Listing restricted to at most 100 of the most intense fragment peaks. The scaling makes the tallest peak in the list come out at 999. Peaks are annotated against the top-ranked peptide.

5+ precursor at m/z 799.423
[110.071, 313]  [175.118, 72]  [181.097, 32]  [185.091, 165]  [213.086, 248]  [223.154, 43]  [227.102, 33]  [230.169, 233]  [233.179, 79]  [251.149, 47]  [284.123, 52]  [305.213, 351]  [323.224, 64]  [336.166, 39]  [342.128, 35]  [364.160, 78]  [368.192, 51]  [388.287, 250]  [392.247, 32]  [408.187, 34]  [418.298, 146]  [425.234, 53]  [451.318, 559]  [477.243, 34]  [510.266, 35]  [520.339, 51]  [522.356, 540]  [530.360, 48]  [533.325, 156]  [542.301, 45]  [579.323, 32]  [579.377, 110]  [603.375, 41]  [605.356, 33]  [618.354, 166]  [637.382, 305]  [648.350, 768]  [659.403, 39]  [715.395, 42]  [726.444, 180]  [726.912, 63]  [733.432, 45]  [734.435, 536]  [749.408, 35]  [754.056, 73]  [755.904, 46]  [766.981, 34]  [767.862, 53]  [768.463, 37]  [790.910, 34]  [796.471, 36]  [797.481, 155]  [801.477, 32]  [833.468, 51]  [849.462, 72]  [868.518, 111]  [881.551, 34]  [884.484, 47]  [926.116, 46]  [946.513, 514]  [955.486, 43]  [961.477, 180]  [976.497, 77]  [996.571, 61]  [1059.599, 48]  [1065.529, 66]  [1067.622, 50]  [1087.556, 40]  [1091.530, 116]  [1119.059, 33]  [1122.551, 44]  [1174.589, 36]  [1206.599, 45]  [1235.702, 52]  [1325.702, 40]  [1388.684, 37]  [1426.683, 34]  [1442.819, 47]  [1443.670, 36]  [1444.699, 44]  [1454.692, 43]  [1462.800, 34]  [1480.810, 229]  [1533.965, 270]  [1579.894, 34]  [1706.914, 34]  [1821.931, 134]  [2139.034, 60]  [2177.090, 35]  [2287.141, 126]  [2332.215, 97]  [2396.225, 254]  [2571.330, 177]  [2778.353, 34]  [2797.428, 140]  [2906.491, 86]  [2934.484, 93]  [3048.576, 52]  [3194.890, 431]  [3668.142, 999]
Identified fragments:
451.318,y1 +K(+304.21)
522.356,y2 +A
637.382,y3 +D
734.435,y4 +P
849.462,y5 +D
425.234,y5++
946.513,y6 +P
1059.599,y7 +I
1325.702,y9 +EH
418.298,b1 +(+304.21)-I
533.325,b2 +D
648.350,b3 +D
961.477,b6 +PTD
1480.810,b8 +SK(+304.21)
1706.914,b10 +PE
1821.931,b11 +D
2139.034,b13 +W(+15.99)D
2571.330,b14 +K(+304.21)
2797.428,b16 +PE
2934.484,b17 +H
1462.800,b8-H2O
2906.491,a17
185.091,internal DP-CO
213.086,internal DP
223.154,internal HI-CO
227.102,internal PE
251.149,internal HI
284.123,internal PDA
342.128,internal PED
364.160,internal PEH
477.243,internal PEHI
520.339,internal SK(+304.21)
530.360,internal K(+304.21)P
659.403,internal K(+304.21)PE
833.468,internal PTDSK(+304.21)
1091.530,internal PEDW(+15.99)DK(+304.21)
110.071,imm(H)
305.213,tag ion
Candidate: (+304.21)-IDDPTDSK(+304.21)PEDW(+15.99)DK(+304.21)PEHIPDPDAK(+304.21)
Assignment confidence: 70%
Other contenders: none found

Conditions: The origin of the sample is Mus musculus. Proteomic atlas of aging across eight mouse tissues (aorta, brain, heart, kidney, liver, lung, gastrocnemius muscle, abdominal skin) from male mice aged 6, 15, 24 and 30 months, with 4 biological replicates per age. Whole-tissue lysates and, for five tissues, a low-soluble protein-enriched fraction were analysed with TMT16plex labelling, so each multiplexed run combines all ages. Sample details: strain: C57BL/6J; genotype: wild type; mixed in run: ages 6, 15, 24 and 30 months. The digestion used trypsin. The peptides were measured on Orbitrap Fusion Lumos.